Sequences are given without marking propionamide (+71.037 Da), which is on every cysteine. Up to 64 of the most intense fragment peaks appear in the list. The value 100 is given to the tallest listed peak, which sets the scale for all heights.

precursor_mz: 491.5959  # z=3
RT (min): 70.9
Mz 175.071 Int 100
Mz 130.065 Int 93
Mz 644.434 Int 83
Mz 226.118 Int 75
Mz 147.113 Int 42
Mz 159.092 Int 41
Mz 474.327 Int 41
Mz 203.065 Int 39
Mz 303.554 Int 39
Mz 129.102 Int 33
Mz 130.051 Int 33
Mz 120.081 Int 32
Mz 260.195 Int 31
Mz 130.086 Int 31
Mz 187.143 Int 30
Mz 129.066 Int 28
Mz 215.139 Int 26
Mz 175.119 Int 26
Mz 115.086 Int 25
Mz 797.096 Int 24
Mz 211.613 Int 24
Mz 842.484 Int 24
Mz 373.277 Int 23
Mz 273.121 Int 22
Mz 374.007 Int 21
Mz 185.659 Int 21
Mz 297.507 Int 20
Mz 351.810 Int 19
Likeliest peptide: DSPQWSQGLTLLK, probability 99%
Mods: none
Chemical formula: C66H105N17O21
Calculated monoisotopic mass: 1471.7671 Da
Backbone bonds with an ion: 6 of 12
From protein: Cation-independent mannose-6-phosphate receptor (IGF2R, P08169)
Location: 1451-1463
Protein's organism: Bos taurus
Annotated peaks: 175.071 [a2]; 644.434 [y6]; 226.118 [internal PQ]; 147.113 [y1]; 159.092 [immonium W]; 474.327 [y4]; 203.065 [b2]; 129.102 [y1-H2O]; 260.195 [y2]; 130.086 [y1-NH3]; 187.143 [y3++]; 215.139 [internal LT]; 842.484 [y8-NH3]; 373.277 [y3]

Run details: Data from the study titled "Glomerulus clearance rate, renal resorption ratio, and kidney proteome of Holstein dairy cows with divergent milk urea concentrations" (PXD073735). The sample originates from Bos taurus. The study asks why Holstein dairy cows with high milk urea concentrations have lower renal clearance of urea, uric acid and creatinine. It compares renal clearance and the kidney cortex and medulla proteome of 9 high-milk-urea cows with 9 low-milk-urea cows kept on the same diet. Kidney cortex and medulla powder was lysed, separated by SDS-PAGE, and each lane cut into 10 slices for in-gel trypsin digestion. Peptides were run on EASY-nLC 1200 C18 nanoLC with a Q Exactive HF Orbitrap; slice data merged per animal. Experimental condition: strain: German Holstein; material: kidney cortex and medulla; medium: total mixed ration, 15% crude protein. Digestion: trypsin. MS instrument: Q Exactive HF.